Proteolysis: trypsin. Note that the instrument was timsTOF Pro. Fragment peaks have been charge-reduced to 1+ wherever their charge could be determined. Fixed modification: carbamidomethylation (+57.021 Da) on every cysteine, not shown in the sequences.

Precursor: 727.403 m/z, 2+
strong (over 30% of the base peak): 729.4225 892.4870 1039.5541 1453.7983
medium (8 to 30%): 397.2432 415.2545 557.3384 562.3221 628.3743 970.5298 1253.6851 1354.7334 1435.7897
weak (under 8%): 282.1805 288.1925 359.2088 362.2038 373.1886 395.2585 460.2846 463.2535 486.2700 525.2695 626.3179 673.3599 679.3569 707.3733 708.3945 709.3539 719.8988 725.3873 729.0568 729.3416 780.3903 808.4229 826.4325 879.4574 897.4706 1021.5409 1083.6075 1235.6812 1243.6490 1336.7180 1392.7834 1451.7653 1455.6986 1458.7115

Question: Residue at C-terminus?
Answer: Arginine, i.e. R.

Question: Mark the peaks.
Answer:
- y4, 460.2846
- y5, 557.3384
- y6, 628.3743
- y7, 729.4225
- y8, 892.4870
- y9, 1039.5541
- y10, 1253.6851
- y11, 1354.7334
- b3, 415.2545
- b4, 562.3221
- b5, 725.3873
- b6, 826.4325
- b7, 897.4706
- y9-H2O, 1021.5409
- y10-H2O, 1235.6812
- y11-H2O, 1336.7180
- b3-H2O, 397.2432
- b5-H2O, 707.3733
- b6-H2O, 808.4229
- b7-H2O, 879.4574
- precursor, 1453.7983
- int K[hydroxyisobutyryl]F, 362.2038
- int TK[hydroxyisobutyryl]F, 463.2535
- int K[hydroxyisobutyryl]FY, 525.2695
- int TK[hydroxyisobutyryl]FY, 626.3179

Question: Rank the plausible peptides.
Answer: VTK[hydroxyisobutyryl]FYTAPTAIR
How sure: good